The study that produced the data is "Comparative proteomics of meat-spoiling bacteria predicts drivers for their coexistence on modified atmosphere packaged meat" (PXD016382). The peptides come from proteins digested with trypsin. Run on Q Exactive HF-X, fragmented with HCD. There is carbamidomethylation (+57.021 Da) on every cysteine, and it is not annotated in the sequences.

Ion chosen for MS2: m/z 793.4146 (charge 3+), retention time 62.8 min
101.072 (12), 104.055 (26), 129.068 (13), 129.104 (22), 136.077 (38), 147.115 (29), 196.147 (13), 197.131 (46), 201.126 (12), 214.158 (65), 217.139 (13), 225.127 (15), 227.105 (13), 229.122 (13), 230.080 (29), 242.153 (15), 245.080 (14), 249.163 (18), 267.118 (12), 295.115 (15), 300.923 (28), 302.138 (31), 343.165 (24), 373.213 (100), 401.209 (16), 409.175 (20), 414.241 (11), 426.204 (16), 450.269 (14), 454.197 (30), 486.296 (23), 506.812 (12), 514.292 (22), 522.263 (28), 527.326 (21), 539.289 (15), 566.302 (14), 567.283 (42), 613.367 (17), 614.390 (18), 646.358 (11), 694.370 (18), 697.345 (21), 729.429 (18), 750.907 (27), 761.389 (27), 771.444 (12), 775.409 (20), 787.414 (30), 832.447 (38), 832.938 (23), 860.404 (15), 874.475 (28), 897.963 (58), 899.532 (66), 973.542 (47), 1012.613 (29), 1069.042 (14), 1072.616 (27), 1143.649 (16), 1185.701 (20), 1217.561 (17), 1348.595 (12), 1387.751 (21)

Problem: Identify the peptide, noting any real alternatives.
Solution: QIDNIMYIDEMLGLDKLPEK, near certain, 99%

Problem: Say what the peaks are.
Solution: [(147.115, "y1"), (373.213, "y3"), (486.296, "y4"), (614.390, "y5"), (729.429, "y6"), (899.532, "y8"), (450.269, "y8(2+)"), (1012.613, "y9"), (506.812, "y9(2+)"), (1143.649, "y10"), (694.370, "y12(2+)"), (750.907, "y13(2+)"), (832.447, "y14(2+)"), (897.963, "y15(2+)"), (1069.042, "y18(2+)"), (242.153, "b2"), (129.104, "y1-18"), (225.127, "b2-17"), (454.197, "b4-17"), (566.302, "b5-18"), (567.283, "b5-17"), (697.345, "b6-18"), (860.404, "b7-18"), (1217.561, "b10-18"), (1348.595, "b11-18"), (101.072, "a1"), (214.158, "a2"), (787.414, "precursor-18(3+)"), (201.126, "int. ID-28"), (227.105, "int. PE"), (229.122, "int. ID"), (230.080, "int. DN"), (245.080, "int. DE"), (267.118, "int. MY-28"), (295.115, "int. MY"), (343.165, "int. IDN"), (414.241, "int. GLDK"), (104.055, "M immonium"), (136.077, "Y immonium")]

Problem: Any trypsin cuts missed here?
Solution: Total missed: 1 (after K16).